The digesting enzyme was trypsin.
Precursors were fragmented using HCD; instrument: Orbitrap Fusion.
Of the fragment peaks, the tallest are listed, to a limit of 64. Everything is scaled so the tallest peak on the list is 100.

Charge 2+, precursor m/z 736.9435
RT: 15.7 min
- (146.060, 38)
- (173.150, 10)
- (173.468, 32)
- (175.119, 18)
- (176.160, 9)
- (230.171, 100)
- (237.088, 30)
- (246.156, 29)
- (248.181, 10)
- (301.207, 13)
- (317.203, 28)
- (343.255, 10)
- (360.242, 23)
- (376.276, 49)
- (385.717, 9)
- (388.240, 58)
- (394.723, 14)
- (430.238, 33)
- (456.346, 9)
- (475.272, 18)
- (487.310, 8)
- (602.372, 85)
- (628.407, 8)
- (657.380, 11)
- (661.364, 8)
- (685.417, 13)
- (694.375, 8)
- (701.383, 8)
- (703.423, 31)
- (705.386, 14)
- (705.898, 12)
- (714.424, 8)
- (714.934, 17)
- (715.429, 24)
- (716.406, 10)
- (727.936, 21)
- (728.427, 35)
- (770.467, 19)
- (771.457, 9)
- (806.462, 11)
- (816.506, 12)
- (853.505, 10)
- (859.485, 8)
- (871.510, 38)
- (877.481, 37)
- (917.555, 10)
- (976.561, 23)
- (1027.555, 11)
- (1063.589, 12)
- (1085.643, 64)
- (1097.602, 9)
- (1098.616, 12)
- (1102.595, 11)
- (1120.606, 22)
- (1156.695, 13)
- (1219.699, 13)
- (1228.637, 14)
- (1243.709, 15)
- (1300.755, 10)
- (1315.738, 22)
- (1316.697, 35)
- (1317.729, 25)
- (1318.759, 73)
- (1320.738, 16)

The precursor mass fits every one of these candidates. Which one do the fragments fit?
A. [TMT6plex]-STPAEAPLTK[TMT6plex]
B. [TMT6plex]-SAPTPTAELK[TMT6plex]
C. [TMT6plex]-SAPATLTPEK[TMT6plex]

C. Matched ions (b and y): 4 for A, 6 for B and 12 for C.

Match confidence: confident, 99%
Fragment assignments: intact tag 230.171 | y3+ 602.372 | y8+ 1085.643 | b2+ 388.240 | y1+ 376.276 | b7+ 871.510 | precursor-NH3++ 728.427 | y4+ 703.423 | b1+ 317.203 | a2+ 360.242 | precursor-H2O++ 727.936 | b6+ 770.467 | y4-H2O+ 685.417 | y5+ 816.506 | b5+ 657.380 | y6+ 917.555 | b7-H2O+ 853.505 | b9+ 1097.602 | y2-H2O+ 487.310